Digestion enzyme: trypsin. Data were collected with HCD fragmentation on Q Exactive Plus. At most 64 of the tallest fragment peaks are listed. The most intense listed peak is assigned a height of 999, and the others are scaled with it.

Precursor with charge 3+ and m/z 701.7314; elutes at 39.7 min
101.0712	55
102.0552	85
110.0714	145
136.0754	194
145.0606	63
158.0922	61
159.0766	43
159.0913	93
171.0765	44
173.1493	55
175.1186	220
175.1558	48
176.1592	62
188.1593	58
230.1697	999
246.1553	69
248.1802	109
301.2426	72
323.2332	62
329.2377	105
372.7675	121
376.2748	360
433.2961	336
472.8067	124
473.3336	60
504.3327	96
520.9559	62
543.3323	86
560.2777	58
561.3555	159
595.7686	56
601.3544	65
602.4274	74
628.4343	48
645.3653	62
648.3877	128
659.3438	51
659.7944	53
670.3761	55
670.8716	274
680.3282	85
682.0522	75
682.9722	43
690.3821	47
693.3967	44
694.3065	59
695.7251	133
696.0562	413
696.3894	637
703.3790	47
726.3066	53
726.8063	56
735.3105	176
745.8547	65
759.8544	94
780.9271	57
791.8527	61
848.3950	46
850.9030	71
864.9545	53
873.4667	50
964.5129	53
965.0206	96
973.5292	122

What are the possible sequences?
[TMT6plex]-VVDRDSEEAEVIRK[TMT6plex], 0.99

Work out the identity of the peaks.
[(102.0552, "E immonium"), (230.1697, "whole tag"), (301.2426, "a(1)"), (323.2332, "y(3)++"), (329.2377, "b(1)"), (372.7675, "y(4)++"), (376.2748, "y(1)"), (472.8067, "y(6)++"), (520.9559, "y(11)+++"), (543.3323, "b(3)"), (628.4343, "y(3)-NH3"), (645.3653, "y(9)++"), (680.3282, "b(10)++"), (695.7251, "parent-H2O+++"), (696.0562, "parent-NH3+++"), (696.3894, "parent-NH3+++ iso1"), (780.9271, "y(11)++")]